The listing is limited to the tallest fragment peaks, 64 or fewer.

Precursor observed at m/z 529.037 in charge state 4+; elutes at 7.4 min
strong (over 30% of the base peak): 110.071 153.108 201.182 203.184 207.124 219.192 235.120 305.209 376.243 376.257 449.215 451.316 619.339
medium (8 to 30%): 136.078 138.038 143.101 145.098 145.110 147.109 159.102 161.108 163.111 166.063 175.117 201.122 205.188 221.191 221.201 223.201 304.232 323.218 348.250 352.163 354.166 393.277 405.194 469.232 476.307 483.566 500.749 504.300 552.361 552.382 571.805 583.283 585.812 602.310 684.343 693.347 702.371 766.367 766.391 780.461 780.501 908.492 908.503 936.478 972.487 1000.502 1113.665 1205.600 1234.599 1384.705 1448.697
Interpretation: (itraq8)-AQDM(ox)PHPHVDLTK(itraq8) (prob. 0.99)
Share of listed intensity explained: 40%
Bond coverage: 10 of 12
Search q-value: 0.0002
Protein's organism: Arachis hypogaea
Stretches of unproven order: P5-H6, P7-H8
Identified fragments: H immonium = 110.071, a_1 = 348.250, int(HVD) = 352.163, b_1 = 376.243, int(PHVD) = 449.215, y_1 = 451.316, int(PHPH) = 469.232, a_2 = 476.307, b_10³⁺ = 483.566, b_6²⁺ = 500.749, b_2 = 504.300, y_2 = 552.361, b_3-NH3 = 602.310, b_3 = 619.339, b_4-CH4SO = 702.371, b_4 = 766.367, y_4 = 780.461, b_6-CH4SO = 936.478, a_6 = 972.487, b_6 = 1000.502, y_7 = 1113.665, b_8 = 1234.599, b_10 = 1448.697

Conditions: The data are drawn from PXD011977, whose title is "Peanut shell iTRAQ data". Origin (species): Arachis hypogaea. Sample conditions: run type: fraction series; material: shell; extract: high-pH reversed-phase peptide fraction; itraq channels: mixed treatment conditions. The proteins underwent trypsin digestion. Which instrument? TripleTOF 5600.